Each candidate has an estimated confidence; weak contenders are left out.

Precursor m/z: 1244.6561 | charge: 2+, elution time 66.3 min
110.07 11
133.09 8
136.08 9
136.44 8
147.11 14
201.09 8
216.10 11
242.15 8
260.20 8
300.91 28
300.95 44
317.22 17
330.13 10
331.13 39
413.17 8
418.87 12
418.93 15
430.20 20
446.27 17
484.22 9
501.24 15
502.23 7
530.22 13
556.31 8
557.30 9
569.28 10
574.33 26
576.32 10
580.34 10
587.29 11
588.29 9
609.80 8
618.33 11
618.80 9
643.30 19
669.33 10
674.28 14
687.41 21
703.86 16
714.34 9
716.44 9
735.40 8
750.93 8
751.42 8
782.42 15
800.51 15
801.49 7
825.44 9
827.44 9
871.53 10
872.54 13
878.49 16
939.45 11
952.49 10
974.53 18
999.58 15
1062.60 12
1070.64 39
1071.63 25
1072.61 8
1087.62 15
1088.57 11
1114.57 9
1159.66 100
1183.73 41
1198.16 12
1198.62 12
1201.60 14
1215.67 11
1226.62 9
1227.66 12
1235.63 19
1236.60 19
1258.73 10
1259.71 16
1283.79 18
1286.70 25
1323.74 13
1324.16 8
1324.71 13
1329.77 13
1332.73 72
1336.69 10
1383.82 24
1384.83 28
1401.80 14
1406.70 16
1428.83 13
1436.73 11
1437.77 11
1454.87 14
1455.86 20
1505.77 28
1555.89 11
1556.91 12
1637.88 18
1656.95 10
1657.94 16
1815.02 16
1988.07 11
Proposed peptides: unidentified
Neutral mass: 2487.298 Da

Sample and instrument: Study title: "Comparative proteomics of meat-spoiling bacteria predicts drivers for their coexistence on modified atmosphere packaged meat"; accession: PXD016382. Recorded for this sample: material: bacterial cells; medium: meat simulation medium; time: exponential growth phase. Protein cleavage by trypsin. MS2 spectra: HCD, acquired on Q Exactive HF-X.